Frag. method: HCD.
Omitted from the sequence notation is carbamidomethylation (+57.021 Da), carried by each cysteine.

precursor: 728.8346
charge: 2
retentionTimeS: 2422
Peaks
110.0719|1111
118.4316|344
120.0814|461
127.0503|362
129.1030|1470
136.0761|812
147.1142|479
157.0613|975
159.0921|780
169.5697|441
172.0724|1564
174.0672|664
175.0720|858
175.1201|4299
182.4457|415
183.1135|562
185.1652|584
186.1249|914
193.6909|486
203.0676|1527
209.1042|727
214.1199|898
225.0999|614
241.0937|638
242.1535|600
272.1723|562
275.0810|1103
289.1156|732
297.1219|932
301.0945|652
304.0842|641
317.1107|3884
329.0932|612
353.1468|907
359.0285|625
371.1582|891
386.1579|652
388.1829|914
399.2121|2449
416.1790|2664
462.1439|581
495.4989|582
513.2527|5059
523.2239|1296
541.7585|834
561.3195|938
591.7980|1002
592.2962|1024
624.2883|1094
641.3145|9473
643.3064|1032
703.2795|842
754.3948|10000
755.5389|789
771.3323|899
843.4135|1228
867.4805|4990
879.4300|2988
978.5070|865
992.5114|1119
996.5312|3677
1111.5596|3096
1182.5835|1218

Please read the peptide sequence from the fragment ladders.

The neutral mass of the precursor (m/z 728.8346, 2+) is 1455.655 Da.

y ladder, read from the C-terminal end, beginning with water plus a proton (19.018):
y1 175.1201: +156.1023 = R
y3 399.2121: +224.0920 = a gap that could be H + S
y4 513.2527: +114.0406 = N
y5 641.3145: +128.0618 = Q
y6 754.3948: +113.0803 = L/I
y7 867.4805: +113.0857 = L/I
y8 996.5312: +129.0507 = E
y9 1111.5596: +115.0284 = D
y10 1182.5835: +71.0239 = A
Subtract the last y ion from the whole peptide (MH+): 274.08 = a gap that could be C(+57.02) + N

From the N-terminus, the b series, with one proton (1.007) as its origin:
b2 275.0810: +274.0737 = a gap that could be C(+57.02) + N
b? 703.2795: +428.1985 = residues left unassigned

What the steps support is [274.0737 Da]ADELLQN[224.0920 Da]R; they leave the rest open. Any L could be I.

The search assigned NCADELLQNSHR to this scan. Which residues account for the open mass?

NC(cam) accounts for the 274.0737 gap (calc. 274.074).
SH accounts for the 224.0920 gap (calc. 224.091).
Its calculated mass is 1455.652 Da, and the precursor gives 1455.655.

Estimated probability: 99%
Assigned peaks:
m/z 110.0719: H immonium
m/z 175.1201: y1+
m/z 225.0999: int(SH)
m/z 275.0810: b2+
m/z 329.0932: b3-NH3+
m/z 399.2121: y3+
m/z 513.2527: y4+
m/z 591.7980: y10++
m/z 592.2962: y10++ iso1
m/z 624.2883: y5-NH3+
m/z 641.3145: y5+
m/z 703.2795: b6+
m/z 754.3948: y6+
m/z 867.4805: y7+
m/z 978.5070: y8-H2O+
m/z 996.5312: y8+
m/z 1111.5596: y9+
m/z 1182.5835: y10+